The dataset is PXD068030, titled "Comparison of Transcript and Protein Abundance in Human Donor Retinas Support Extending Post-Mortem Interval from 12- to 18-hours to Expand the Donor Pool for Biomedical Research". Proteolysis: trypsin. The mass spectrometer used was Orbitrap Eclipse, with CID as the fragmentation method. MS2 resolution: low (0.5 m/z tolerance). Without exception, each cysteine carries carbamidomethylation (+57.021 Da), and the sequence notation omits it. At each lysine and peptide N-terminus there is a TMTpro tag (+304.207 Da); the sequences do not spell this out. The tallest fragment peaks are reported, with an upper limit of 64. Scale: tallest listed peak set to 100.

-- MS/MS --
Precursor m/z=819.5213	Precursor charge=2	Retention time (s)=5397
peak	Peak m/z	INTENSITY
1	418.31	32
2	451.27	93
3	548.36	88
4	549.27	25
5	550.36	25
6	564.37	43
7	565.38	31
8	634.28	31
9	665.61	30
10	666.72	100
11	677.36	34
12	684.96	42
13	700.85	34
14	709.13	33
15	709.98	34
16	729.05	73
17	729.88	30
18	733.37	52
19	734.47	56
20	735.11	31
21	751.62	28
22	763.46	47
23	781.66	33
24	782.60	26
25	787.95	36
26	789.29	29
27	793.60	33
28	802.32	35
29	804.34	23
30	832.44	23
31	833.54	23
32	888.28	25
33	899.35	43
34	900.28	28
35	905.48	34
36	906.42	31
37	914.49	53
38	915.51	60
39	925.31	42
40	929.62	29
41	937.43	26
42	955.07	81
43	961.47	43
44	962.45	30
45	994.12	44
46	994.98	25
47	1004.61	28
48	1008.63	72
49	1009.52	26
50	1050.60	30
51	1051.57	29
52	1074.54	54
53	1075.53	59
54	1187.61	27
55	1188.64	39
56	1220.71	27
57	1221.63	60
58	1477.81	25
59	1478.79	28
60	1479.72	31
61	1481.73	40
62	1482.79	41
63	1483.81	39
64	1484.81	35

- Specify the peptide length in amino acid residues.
  9 residues in total.

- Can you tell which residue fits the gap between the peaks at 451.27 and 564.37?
  Observed 113.10, residue mass 113.08, matched to leucine or isoleucine (L/I).

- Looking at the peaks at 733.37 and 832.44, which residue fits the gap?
  Difference 99.07, in line with valine (V) (residue mass 99.07).

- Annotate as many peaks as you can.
  - 451.27: y1 +K
- 564.37: y2 +L
- 677.36: y3 +L
- 905.48: y5 +VE
- 1004.61: y6 +V
- 1220.71: y8 +SE
- 418.31: b1 +I
- 634.28: b3 +SE
- 733.37: b4 +V
- 832.44: b5 +V
- 961.47: b6 +E
- 1074.54: b7 +L
- 1187.61: b8 +L
- 962.45: b6 13C

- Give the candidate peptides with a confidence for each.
  * ISEVVELLK (near certain, 99%)

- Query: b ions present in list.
  b1, b3, b4, b5, b6, b7 and b8.

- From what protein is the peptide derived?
  DNA mismatch repair protein Msh6 (MSH6, P52701), residues 805 to 813.

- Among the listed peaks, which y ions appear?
  y1, y2, y3, y5, y6 and y8.